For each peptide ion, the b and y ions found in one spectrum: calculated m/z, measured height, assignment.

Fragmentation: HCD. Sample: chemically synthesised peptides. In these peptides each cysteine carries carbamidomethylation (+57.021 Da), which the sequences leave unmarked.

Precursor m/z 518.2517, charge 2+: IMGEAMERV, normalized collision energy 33
245.132 7 b2
274.187 3 y2
302.153 3 b3
403.230 2 y3
534.270 7 y4
605.308 19 y5
734.350 6 y6
791.372 100 y7
922.412 37 y8

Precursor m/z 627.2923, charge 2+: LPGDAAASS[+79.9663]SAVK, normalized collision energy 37
147.113 100 y1
211.144 14 b2
246.181 19 y2
268.166 9 b3
317.218 7 y3
383.193 13 b4
404.250 15 y4
454.230 6 b5
525.267 44 b6
570.750 11 y12²⁺
729.318 6 y7
800.355 7 y8
1043.441 11 y11

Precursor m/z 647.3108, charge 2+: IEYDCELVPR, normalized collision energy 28
175.119 5 y1
243.134 75 b2
272.172 77 y2
371.240 26 y3
387.202 7 y6²⁺
406.197 4 b3
484.324 16 y4
521.224 4 b4
526.247 13 y8²⁺
590.769 2 y9²⁺
613.367 15 y5
681.255 5 b5
773.397 31 y6
810.297 6 b6
888.424 39 y7
923.382 4 b7
1022.450 2 b8
1051.488 100 y8
1180.530 20 y9

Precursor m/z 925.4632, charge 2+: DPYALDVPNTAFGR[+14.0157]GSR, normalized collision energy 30
376.150 2 b3
447.187 3 b4
538.783 3 y10²⁺
560.271 3 b5
588.318 37 y11²⁺
645.831 1 y12²⁺
675.298 3 b6
774.367 2 b7
819.423 3 y15²⁺
867.950 100 y16²⁺
1076.560 4 y10
1175.628 2 y11

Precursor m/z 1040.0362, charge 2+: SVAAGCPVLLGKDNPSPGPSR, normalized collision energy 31
175.119 14 y1
187.108 21 b2
258.145 31 b3
262.151 7 y2
329.182 14 b4
359.204 7 y3
386.203 14 b5
513.278 45 y5
546.234 14 b6
600.310 7 y6
643.287 3 b7
669.362 14 y13²⁺
697.363 41 y7
742.355 10 b8
767.423 48 y15²⁺
811.406 66 y8
847.438 14 y16²⁺
855.439 10 b9
875.949 24 y17²⁺
911.467 21 y18²⁺
926.433 24 y9
946.986 21 y19²⁺
1054.528 14 y10
1111.549 100 y11
1224.633 55 y12
1268.667 10 b13
1337.717 41 y13
1382.710 7 b14
1436.786 10 y14
1533.838 86 y15
1693.869 3 y16
1750.891 14 y17

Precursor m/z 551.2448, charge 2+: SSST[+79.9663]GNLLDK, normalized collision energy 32
147.113 59 y1
175.071 87 b2
262.140 85 y2
375.224 46 y3
464.213 5 y8²⁺
488.308 27 y4
507.729 5 y9²⁺
602.351 20 y5
659.372 100 y6
727.266 5 b7
927.418 25 y8
955.377 5 b9

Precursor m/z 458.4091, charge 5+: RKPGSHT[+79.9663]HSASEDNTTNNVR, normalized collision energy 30
175.119 16 y1
274.187 10 y2
285.203 5 b2
302.164 3 y5²⁺
327.819 3 b8³⁺
332.188 11 b6²⁺
356.829 4 b9³⁺
380.508 6 b10³⁺
388.230 23 y3
409.519 5 b11³⁺
452.533 7 b12³⁺
490.876 22 b13³⁺
502.273 100 y4
528.890 5 b14³⁺
534.740 3 b9²⁺
570.259 7 b10²⁺
603.321 38 y5
613.775 2 b11²⁺
663.369 3 b6
704.369 3 y6
735.810 15 b13²⁺
792.831 3 b14²⁺

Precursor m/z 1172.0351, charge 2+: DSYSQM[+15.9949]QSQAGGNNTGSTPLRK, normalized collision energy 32
203.066 4 b2
303.214 13 y2
366.130 16 b3
453.162 13 b4
513.351 81 y4
581.220 16 b5
614.398 25 y5
701.430 15 y6
728.256 19 b6
758.452 43 y7
808.411 4 y16²⁺
856.314 12 b7
859.500 24 y8
881.929 13 y17²⁺
943.346 9 b8
945.958 6 y18²⁺
973.543 22 y9
989.474 18 y19²⁺
1071.006 9 y20²⁺
1087.585 16 y10
1114.522 18 y21²⁺
1142.442 12 b10
1144.607 34 y11
1201.628 100 y12
1272.666 79 y13
1400.724 38 y14
1487.756 51 y15
1615.815 29 y16
1762.850 6 y17

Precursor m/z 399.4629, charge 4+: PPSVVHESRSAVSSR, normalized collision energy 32
175.119 9 y1
262.151 2 y2
282.145 3 b3
309.174 2 b6²⁺
349.183 9 y3
372.523 22 y10³⁺
381.213 13 b4
405.546 6 y11³⁺
425.230 34 y8²⁺
438.569 3 y12³⁺
448.251 4 y4
467.580 8 y13³⁺
480.282 11 b5
489.752 40 y9²⁺
499.930 25 y14³⁺
519.289 3 y5
558.281 69 y10²⁺
606.321 8 y6
607.815 61 y11²⁺
657.350 40 y12²⁺
700.866 100 y13²⁺
833.415 2 b8

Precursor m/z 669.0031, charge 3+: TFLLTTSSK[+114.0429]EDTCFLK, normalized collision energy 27
147.113 14 y1
249.123 52 b2
260.197 5 y2
362.207 23 b3
407.265 2 y3
475.292 3 b4
567.296 4 y4
577.779 6 y8²⁺
621.295 10 y9²⁺
664.811 14 y10²⁺
668.344 67 y5
669.333 100 b11²⁺
715.335 20 y11²⁺
765.859 48 y12²⁺
783.371 15 y6
822.401 47 y13²⁺
878.943 66 y14²⁺
912.413 18 y7
1154.551 19 y8
1241.583 6 y9
1328.615 8 y10
1429.663 4 y11
1530.710 3 y12